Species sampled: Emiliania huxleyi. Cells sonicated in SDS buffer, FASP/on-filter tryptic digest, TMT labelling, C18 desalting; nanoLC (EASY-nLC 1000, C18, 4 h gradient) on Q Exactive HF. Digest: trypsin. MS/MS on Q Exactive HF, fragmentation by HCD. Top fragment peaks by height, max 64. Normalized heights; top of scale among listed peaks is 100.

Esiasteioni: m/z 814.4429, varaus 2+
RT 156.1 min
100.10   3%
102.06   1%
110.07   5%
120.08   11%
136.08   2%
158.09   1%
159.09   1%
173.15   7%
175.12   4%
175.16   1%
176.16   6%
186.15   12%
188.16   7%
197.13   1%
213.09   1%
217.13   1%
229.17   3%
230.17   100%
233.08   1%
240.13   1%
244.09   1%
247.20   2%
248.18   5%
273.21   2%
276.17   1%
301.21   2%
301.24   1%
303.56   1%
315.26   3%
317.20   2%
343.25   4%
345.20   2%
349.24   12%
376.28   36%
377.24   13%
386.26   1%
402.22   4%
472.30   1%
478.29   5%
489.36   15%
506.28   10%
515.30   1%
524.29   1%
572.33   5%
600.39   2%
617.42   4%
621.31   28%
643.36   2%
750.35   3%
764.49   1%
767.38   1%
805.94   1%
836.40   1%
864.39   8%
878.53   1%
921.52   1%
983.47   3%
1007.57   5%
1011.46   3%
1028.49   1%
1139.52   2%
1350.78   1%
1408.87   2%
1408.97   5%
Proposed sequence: (+229.16)-FEDENFQLK(+229.16) (0.99)
Theoretical neutral mass: 1626.8659 Da | Matched intensity: 70% | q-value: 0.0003 | Observed mass: 1626.871 Da | Residues the ladder does not order: none
Interpreted peaks: 102.06 (immonium E); 120.08 (immonium F); 230.17 (cleaved tag); 244.09 (internal-EN); 349.24 (a1); 376.28 (y1); 377.24 (b1); 478.29 (a2); 489.36 (y2); 506.28 (b2); 600.39 (y3-NH3); 617.42 (y3); 621.31 (b3); 750.35 (b4); 764.49 (y4); 836.40 (a5); 864.39 (b5); 878.53 (y5); 983.47 (a6); 1007.57 (y6); 1011.46 (b6); 1139.52 (b7)